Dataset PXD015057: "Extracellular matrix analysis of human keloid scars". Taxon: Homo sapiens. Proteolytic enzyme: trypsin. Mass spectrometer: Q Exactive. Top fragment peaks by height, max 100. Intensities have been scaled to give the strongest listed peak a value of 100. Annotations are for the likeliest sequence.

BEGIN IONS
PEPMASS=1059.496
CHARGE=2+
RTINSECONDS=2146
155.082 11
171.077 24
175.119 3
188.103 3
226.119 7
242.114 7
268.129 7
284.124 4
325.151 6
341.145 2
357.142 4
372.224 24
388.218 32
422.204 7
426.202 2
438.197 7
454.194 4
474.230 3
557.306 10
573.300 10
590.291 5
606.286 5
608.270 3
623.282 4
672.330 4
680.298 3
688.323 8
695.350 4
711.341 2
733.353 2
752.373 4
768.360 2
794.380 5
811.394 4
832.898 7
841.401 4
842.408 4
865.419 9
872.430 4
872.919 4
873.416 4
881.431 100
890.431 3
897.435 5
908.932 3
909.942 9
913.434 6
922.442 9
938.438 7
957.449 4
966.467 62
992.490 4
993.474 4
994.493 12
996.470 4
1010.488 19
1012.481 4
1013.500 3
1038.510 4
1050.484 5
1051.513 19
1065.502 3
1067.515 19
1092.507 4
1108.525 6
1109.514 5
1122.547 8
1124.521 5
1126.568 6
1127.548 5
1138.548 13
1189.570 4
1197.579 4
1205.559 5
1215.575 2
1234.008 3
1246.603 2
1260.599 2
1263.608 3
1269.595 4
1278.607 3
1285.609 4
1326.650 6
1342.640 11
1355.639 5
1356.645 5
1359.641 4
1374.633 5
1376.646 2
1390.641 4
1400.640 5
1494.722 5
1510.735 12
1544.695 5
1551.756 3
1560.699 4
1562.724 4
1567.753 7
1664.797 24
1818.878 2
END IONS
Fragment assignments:
y4 388.218
y6 +GQ 573.300
y7 +D 688.323
y10 +PGA 913.434
y11 +P 1010.488
y12 +G 1067.515
y13 +A 1138.548
y14 +F 1285.609
y15 +G 1342.640
y17 +PA 1510.735
y18 +G 1567.753
y19 +P 1664.797
y19^2+ 832.898
y20^2+ +P 881.431
y21 +G 1818.878
y21^2+ 909.942
y22^2+ +P[Oxidation] 966.467
b4 357.142
b5 +P 454.194
b7 +PG 608.270
b14 1205.559
b16 +PG 1359.641
y11-H2O 992.490
y11-NH3 993.474
y20-H2O^2+ 872.430
y20-NH3^2+ 872.919
y22-H2O^2+ 957.449
a5 426.202
parent-H2O^2+ 1050.484
int. GP 155.082
int. P[Oxidation]G 171.077
int. GPA 226.119
int. QP[Oxidation] 242.114
int. P[Oxidation]GP 268.129
int. PGAD 341.145
int. P[Oxidation]GPPG 422.204
int. PPGAD 438.197
y20-NH3^2+ iso1 873.416
First choice: GEP[Oxidation]GPPGPAGFAGPPGADGQP[Oxidation]GAK
Certainty: 50%
Competing matches: GEP[Oxidation]GPPGPAGFAGPP[Oxidation]GADGQPGAK [25%]
The fragments leave the site open.